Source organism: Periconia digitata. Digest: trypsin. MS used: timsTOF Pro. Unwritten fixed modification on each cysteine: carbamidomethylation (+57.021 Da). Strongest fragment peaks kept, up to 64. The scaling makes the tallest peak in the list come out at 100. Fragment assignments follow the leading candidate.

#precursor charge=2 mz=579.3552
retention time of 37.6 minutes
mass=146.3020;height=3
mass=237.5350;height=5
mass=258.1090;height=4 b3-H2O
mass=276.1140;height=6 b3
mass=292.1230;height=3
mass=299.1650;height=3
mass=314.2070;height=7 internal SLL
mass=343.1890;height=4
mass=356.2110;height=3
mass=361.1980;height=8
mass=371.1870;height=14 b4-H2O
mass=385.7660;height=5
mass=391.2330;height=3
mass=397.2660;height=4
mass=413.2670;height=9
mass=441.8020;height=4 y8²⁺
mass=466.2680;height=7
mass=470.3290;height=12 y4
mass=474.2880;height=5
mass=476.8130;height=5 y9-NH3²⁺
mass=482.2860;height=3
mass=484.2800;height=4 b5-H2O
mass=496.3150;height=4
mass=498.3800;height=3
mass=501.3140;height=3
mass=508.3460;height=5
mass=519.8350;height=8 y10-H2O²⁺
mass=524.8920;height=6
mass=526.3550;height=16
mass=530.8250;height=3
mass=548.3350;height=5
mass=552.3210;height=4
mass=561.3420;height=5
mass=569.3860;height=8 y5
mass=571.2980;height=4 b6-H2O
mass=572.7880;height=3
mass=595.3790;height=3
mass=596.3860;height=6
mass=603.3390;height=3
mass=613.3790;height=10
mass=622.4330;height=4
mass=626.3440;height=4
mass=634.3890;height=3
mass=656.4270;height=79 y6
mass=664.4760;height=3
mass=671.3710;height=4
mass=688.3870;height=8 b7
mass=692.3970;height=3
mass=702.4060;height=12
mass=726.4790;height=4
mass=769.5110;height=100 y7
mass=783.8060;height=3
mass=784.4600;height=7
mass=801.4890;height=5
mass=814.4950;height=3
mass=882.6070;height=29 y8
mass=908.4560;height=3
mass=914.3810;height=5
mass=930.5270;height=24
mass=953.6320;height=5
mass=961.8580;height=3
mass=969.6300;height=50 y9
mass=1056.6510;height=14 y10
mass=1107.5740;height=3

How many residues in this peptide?
It has 11 residues.

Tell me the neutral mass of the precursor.
Take the m/z, subtract 1.00728, multiply what remains by 2, and you get 1156.696 Da.

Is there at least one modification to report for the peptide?
Modifications to report: none.

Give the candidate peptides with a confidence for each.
{"TSSLLSVILPK": "99%"}